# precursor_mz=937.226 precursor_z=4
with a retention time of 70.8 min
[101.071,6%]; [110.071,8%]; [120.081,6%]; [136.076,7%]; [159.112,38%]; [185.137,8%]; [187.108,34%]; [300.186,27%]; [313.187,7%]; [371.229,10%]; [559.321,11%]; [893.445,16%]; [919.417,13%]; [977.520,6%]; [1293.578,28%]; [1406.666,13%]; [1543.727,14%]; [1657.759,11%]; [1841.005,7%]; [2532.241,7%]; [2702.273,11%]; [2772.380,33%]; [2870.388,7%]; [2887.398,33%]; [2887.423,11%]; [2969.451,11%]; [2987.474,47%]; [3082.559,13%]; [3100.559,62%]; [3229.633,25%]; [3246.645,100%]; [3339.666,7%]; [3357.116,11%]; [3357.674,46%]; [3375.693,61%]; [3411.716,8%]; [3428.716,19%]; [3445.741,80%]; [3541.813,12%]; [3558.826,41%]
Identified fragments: y5 559.321, y8 893.445, y12 1293.578, y13 1406.666, y14 1543.727, y15 1657.759, y26 2772.380, y27 2887.398, y30 3246.645, y31 3375.693, b2 187.108, b4 371.229, y27-NH3 2870.388, y28-NH3 2969.451, y29-NH3 3082.559, y30-NH3 3229.633, y31-H2O 3357.674, y32-H2O 3428.716, y33-H2O 3541.813, a2 159.112, imm(H) 110.071, imm(F) 120.081, imm(Y) 136.076
Best hit: SVLAQ(deam)FLVDAGIRPVSIASYNHLGNNDGYNLSSPR - very weak, 25%; or SVLAQFLVDAGIRPVSIASYN(deam)HLGNNDGYNLSSPR - very weak, 15%
The doubt is over which residue is modified.

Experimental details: Cleaved with trypsin.